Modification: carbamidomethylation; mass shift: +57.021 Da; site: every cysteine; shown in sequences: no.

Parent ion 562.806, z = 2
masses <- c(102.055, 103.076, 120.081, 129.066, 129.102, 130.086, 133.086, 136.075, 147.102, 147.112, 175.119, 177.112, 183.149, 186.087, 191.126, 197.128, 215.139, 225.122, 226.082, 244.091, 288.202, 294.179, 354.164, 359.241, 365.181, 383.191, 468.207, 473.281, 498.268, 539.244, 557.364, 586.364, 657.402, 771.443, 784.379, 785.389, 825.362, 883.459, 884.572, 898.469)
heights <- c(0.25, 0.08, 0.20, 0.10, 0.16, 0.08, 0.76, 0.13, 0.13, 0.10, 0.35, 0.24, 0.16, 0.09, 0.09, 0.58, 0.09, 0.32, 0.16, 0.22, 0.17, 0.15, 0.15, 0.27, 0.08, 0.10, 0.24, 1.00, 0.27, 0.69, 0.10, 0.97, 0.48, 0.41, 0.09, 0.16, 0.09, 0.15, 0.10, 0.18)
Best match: [Gln->pyro-Glu]-QLENALNALR (99%)
Formula: C48H81N15O16
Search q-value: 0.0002
Source protein: ABC transporter domain-containing protein (AXG93_531s1170, A0A176VP08)
Location: 243-252
Measured neutral mass: 1123.597 Da
Residues whose order the peaks leave open: Q1-L2
Explained peaks: 102.055 imm E, 175.119 y1, 186.087 NA internal, 197.128 a2, 225.122 b2, 226.082 EN-H2O internal, 244.091 EN internal, 288.202 y2, 354.164 b3, 359.241 y3, 468.207 b4, 473.281 y4, 539.244 b5, 586.364 y5, 657.402 y6, 771.443 y7, 883.459 y8-NH3

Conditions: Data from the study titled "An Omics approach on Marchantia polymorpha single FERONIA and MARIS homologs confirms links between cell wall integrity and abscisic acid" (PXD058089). Biological source: Marchantia polymorpha. Recorded for this sample: run type: fraction series; material: thallus with rhizoids; pooled conditions: Tak-1, Tak-2, Mpfer-1, Mpmri-1; extract: strong cation exchange fractionation; fraction: SCX fraction 6. Proteins were cut into peptides with trypsin. The instrument was Q Exactive Plus, and the fragmentation method was HCD.